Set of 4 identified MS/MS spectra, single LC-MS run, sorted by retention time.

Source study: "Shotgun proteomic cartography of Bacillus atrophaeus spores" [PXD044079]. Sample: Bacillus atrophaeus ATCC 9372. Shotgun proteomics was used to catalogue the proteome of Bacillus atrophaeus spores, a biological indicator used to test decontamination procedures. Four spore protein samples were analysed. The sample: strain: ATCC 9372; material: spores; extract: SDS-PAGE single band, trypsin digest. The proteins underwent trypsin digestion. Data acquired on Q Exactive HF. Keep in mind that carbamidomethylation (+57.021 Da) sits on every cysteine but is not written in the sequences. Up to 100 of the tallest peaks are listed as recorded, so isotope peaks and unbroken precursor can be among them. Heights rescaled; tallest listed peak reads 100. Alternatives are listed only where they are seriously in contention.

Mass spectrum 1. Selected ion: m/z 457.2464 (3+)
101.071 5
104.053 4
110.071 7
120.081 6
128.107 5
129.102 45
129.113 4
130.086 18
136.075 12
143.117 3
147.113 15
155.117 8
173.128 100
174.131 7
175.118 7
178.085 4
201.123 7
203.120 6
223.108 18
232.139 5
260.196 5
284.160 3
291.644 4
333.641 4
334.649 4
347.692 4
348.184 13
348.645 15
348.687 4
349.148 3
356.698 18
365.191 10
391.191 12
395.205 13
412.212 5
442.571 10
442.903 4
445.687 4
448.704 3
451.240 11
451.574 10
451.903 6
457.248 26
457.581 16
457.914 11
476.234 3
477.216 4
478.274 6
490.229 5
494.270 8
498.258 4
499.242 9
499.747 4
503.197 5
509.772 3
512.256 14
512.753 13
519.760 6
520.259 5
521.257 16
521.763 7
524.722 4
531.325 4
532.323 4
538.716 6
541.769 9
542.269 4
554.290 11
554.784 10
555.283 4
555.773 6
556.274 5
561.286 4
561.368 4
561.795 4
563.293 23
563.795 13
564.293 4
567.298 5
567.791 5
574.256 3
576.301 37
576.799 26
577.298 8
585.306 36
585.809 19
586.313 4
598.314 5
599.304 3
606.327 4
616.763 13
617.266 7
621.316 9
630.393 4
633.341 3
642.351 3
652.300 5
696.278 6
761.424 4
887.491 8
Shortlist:
1. SIKAEEISTLIK + a calcium ion in place of two protons (+37.947 Da) (site open), highly likely, 90%
Peak labels:
129.102  y1-H2O
130.086  y1-NH3
147.113  y1
173.128  a2
174.131  a2 isotope
201.123  b2
260.196  y2
348.645  b6^2
349.148  b6^2 isotope
448.704  b8^2
451.240  p-H2O^3
451.574  p-H2O^3 isotope
457.248  p^3
457.581  p^3 isotope
457.914  p^3 2nd isotope
490.229  b9-H2O^2
512.256  y9-H2O^2
512.753  y9-H2O^2 isotope
521.257  y9^2
521.763  y9^2 isotope
555.773  b10^2
556.274  b10^2 isotope
561.368  y5
576.301  y10-H2O^2
576.799  y10-H2O^2 isotope
577.298  y10-H2O^2 2nd isotope
585.306  y10^2
585.809  y10^2 isotope
586.313  y10^2 2nd isotope
633.341  y11-NH3^2
696.278  b6

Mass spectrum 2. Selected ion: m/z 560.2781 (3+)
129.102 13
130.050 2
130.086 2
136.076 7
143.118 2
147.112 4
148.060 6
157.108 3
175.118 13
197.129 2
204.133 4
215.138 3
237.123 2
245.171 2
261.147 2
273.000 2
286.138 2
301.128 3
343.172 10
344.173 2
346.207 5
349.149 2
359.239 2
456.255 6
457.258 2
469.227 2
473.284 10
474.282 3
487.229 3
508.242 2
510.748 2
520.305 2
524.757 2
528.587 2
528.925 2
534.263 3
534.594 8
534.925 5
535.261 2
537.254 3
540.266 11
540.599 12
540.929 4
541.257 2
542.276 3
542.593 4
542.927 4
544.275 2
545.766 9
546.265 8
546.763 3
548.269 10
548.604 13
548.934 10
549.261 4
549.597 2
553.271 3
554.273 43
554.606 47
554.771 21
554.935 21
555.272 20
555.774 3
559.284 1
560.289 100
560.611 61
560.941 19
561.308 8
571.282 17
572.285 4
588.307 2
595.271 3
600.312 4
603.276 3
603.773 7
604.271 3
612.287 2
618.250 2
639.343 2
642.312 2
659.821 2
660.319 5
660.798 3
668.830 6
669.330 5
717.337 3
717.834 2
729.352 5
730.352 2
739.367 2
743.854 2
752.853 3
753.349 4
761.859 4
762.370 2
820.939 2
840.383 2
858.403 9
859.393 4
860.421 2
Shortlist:
1. RADLDAQLVADNIAR with a calcium ion in place of two protons (+37.947 Da); the site is not settled, highly likely, 90%
Peak labels:
157.108  y1-H2O
175.118  y1
343.172  b3
344.173  b3 isotope
349.149  y6^2
359.239  y3
456.255  b4
457.258  b4 isotope
473.284  y4
508.242  y14^3
545.766  y10-H2O^2
546.265  y10-H2O^2 isotope
546.763  y10-H2O^2 2nd isotope
553.271  b5-H2O
554.273  p-H2O^3
554.606  p-H2O^3 isotope
571.282  b5
572.285  b5 isotope
603.276  y11-H2O^2
603.773  b11^2
604.271  b11^2 isotope
612.287  y11^2
659.821  y12-H2O^2
660.319  y12-NH3^2
660.798  b12^2
668.830  y12^2
669.330  y12^2 isotope
717.337  b13^2
717.834  b13^2 isotope
743.854  b14-H2O^2
752.853  b14^2
753.349  b7-NH3
761.859  y14^2

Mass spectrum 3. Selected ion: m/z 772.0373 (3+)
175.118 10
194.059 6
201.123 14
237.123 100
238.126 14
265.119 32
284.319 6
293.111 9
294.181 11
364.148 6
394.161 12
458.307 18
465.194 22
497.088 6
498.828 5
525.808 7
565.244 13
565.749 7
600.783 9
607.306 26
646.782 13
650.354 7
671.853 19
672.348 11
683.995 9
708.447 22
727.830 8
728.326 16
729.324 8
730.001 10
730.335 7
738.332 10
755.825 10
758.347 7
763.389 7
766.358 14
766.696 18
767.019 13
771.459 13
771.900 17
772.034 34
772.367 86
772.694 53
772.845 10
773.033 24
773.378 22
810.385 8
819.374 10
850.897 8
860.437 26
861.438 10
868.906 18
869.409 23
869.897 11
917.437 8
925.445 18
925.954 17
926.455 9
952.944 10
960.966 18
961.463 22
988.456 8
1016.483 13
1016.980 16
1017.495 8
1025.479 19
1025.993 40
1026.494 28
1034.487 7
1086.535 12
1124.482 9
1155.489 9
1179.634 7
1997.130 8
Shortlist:
1. TYEAIVKGDNVPEPGVPESFK, carrying a potassium ion in place of a proton (+37.956 Da) at an undetermined site, highly likely, 90%
Peak labels:
237.123  a2
238.126  a2 isotope
265.119  b2
293.111  int(YE)
294.181  y2
364.148  int(YEA)
394.161  b3
465.194  b4
565.244  b10^2
565.749  b10^2 isotope
607.306  y5
683.995  y19^3
727.830  b13^2
763.389  y7
766.358  p-NH3^3
766.696  p-NH3^3 isotope
772.034  p^3
772.367  p^3 isotope
772.694  p^3 2nd isotope
773.033  p^3 3rd isotope
810.385  y15-H2O^2
819.374  y15^2
860.437  y8
861.438  y8 isotope
868.906  y16^2
869.409  y16^2 isotope
925.445  y17^2
925.954  y17^2 isotope
926.455  y17^2 2nd isotope
960.966  y18^2
961.463  y18^2 isotope
1016.483  y19-H2O^2
1016.980  y19-H2O^2 isotope
1025.479  y19^2
1086.535  y10

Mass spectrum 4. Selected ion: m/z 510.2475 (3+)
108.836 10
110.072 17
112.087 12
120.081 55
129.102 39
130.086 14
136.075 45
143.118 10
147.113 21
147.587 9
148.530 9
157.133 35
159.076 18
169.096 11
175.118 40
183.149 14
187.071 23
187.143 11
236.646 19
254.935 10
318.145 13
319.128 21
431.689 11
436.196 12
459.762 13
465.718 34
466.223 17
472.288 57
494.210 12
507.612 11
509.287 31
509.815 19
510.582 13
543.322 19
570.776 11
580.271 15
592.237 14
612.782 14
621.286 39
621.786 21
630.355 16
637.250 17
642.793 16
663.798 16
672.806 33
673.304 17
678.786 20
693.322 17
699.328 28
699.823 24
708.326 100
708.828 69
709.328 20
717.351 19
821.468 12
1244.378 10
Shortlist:
1. IAGEIDVYSAPSLR plus a calcium ion in place of two protons (+37.947 Da), site not determined, highly likely, 90%
Peak labels:
112.087  immonium R-NH3
136.075  immonium Y
157.133  a2
159.076  int(SA)
169.096  int(AP)
175.118  y1
236.646  y4^2
472.288  y4
543.322  y5
630.355  y6
637.250  b6
663.798  y12-H2O^2
672.806  y12^2
673.304  y12^2 isotope
699.328  y13-H2O^2
699.823  y13-H2O^2 isotope
708.326  y13^2
708.828  y13^2 isotope
709.328  y13^2 2nd isotope